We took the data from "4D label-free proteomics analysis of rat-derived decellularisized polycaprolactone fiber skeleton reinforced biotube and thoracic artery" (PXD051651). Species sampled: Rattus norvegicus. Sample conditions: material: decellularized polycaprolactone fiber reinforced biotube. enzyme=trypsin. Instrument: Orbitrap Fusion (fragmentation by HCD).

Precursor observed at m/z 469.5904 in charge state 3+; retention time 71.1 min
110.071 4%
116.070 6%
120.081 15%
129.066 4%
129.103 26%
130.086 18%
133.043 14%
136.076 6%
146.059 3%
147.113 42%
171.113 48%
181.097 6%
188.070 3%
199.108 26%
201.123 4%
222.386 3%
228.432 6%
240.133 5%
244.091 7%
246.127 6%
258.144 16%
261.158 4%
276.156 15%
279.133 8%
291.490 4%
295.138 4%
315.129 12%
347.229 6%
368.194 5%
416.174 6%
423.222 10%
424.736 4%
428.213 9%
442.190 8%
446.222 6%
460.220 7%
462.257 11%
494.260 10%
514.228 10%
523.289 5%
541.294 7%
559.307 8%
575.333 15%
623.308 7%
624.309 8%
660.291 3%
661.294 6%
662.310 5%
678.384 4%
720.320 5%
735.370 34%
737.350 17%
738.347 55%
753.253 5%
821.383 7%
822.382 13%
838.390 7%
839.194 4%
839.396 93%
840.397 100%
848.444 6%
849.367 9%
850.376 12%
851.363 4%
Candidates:
* LSSTGLIC[Carbamidomethyl]IDSLK	firm, 99%
Modified residues: carbamidomethylation on C8
Molecular formula: C60H107N15O21S
Backbone bonds with an ion: 8 of 12
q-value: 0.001
Neutral mass: 1405.749 Da
Order not fixed by the main ion series: L1-S2, S3-G5, S11-L12
Explained peaks:
110.071 4% <n/a>
116.070 6% <n/a>
120.081 15% <n/a>
129.066 4% <n/a>
129.103 26% <y1-18>
130.086 18% <y1-17>
133.043 14% <immonium C(cam)>
136.076 6% <n/a>
146.059 3% <n/a>
147.113 42% <y1>
171.113 48% <n/a>
181.097 6% <n/a>
188.070 3% <n/a>
199.108 26% <n/a>
201.123 4% <b2>
222.386 3% <n/a>
228.432 6% <n/a>
240.133 5% <n/a>
244.091 7% <n/a>
246.127 6% <n/a>
258.144 16% <n/a>
261.158 4% <n/a>
276.156 15% <n/a>
279.133 8% <n/a>
291.490 4% <n/a>
295.138 4% <n/a>
315.129 12% <n/a>
347.229 6% <y3>
368.194 5% <y6^2>
416.174 6% <n/a>
423.222 10% <n/a>
424.736 4% <y7^2>
428.213 9% <b5-18>
442.190 8% <n/a>
446.222 6% <b5>
460.220 7% <n/a>
462.257 11% <y4>
494.260 10% <n/a>
514.228 10% <n/a>
523.289 5% <n/a>
541.294 7% <b6-18>
559.307 8% <b6>
575.333 15% <y5>
623.308 7% <n/a>
624.309 8% <n/a>
660.291 3% <n/a>
661.294 6% <n/a>
662.310 5% <n/a>
678.384 4% <n/a>
720.320 5% <n/a>
735.370 34% <y6>
737.350 17% <n/a>
738.347 55% <n/a>
753.253 5% <n/a>
821.383 7% <n/a>
822.382 13% <n/a>
838.390 7% <n/a>
839.194 4% <n/a>
839.396 93% <n/a>
840.397 100% <n/a>
848.444 6% <y7>
849.367 9% <n/a>
850.376 12% <n/a>
851.363 4% <n/a>